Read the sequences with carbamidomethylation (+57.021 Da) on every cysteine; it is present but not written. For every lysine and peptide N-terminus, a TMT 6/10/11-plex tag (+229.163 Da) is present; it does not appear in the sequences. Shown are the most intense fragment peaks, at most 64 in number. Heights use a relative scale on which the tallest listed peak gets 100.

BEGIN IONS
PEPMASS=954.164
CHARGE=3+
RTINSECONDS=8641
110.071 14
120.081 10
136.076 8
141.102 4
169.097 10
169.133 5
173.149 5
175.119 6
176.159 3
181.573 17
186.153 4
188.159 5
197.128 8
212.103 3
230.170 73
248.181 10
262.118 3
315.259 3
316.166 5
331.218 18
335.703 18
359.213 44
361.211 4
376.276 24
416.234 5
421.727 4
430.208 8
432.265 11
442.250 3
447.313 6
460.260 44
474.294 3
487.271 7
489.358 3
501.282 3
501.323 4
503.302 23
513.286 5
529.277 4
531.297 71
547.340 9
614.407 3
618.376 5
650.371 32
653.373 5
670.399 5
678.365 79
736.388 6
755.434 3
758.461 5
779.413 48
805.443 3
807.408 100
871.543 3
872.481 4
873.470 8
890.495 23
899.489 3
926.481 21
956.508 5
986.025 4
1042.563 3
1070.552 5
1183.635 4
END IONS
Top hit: TLGLGSLYGENDLLDLDGDPLRER, highly likely, 90%
Modifications: only the fixed ones
Formula: C121[13C]4H203N32[15N]O43
Calculated monoisotopic mass: 2859.4817 Da
Matched intensity: 23%
Backbone bonds with an ion: 10 of 23
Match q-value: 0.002
Observed mass: 2859.470 Da
Residues whose order the peaks leave open: L2-G3, G5-S6, Y8-D15, L16-D17, G18-D19, P20-L21, R22-E23
Marked peaks:
136.076 immonium Y
175.119 y1
230.170 cleaved tag
331.218 b1
335.703 y5++
421.727 y7++
442.250 y3-H2O
460.260 y3
501.323 b3
614.407 b4
653.373 y5-NH3
670.399 y5
758.461 b6
871.543 b7
1070.552 y9

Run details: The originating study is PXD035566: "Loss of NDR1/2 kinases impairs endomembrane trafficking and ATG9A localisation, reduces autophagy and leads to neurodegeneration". Taxonomy: Mus musculus. The sample: strain: C57BL/6J background; material: hippocampus; time: postnatal day 20; extract: total proteome (phospho-enrichment flow-through), high-pH reversed-phase fraction; tmt mix: 5 control and 5 Ndr1/2 double knockout hippocampi; fraction: high-pH fraction 4. Digest: trypsin. These are HCD spectra acquired on Orbitrap Eclipse.